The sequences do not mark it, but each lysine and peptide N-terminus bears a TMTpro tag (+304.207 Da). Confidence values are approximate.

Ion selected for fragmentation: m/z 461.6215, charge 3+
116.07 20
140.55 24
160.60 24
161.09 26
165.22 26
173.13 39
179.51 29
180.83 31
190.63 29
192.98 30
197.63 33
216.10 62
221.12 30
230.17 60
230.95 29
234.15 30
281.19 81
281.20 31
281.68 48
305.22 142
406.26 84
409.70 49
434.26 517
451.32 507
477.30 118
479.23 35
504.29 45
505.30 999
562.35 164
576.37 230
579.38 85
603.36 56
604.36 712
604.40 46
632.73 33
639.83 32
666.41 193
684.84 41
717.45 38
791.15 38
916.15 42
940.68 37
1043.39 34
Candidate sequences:
#1 EAVISQK, probability 0.50
#2 EAVLSQK, probability 0.50
Mass alone cannot separate the I and L versions.
Measured neutral mass: 1381.843 Da
Annotation under the best match:
y1	451.32
y2	579.38
y3	666.41
b1	434.26
b2	505.30
b3	604.36
b4	717.45
y2-NH3	562.35
y2-NH3++	281.68
a1	406.26
a2	477.30
a3	576.37
int SQ	216.10
whole tag	305.22

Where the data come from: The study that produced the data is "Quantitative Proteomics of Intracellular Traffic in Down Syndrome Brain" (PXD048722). Sample species: Mus musculus. Recorded for this sample: strain: Ts65Dn x B6C3F1 offspring; material: cerebral cortex synaptic fraction; extract: Triton-insoluble synaptic fraction. Protease: trypsin. The instrument used was Orbitrap Fusion.